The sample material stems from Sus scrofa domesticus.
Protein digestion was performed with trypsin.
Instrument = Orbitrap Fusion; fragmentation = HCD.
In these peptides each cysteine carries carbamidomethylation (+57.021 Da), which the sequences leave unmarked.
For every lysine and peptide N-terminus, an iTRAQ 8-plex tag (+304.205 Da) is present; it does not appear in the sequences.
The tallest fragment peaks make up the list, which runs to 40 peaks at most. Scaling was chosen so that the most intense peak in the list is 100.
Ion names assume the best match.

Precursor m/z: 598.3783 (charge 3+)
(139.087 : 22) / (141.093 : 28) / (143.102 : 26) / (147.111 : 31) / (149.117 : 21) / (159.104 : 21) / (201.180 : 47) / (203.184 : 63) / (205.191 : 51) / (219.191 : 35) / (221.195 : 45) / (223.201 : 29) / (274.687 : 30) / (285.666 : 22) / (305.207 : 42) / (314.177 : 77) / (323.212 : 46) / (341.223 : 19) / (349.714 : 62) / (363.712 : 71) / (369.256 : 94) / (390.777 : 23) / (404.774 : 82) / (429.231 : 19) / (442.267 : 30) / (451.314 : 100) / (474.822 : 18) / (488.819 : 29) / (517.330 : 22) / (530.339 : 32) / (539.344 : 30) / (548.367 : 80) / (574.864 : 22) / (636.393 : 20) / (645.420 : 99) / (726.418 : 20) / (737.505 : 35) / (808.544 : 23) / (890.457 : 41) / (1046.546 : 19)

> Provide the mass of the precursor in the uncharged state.
1792.113 Da, from (m/z − 1.00728) × 3.

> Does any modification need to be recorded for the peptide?
None to report.

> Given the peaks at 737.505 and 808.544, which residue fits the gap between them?
The difference is 71.039, which corresponds to alanine (A), residue mass 71.037.

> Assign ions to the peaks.
451.314	y1 +K
548.367	y2 +P
274.687	y2++
645.420	y3 +P
323.212	y3++
737.505	b1 +K
369.256	b1++
808.544	b2 +A
404.774	b2++
488.819	b4++ +PA
539.344	b5++ +T
574.864	b6++ +A
530.339	b5-H2O++

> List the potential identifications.
KAPATAPPK - 99%

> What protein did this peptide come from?
Nascent polypeptide associated complex subunit alpha (A0A8D2C507), residues 1075 to 1083; it is shared, with other genes numbering 3.

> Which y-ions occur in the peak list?
y1, y2 and y3.

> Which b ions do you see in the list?
b1, b2, b4, b5 and b6.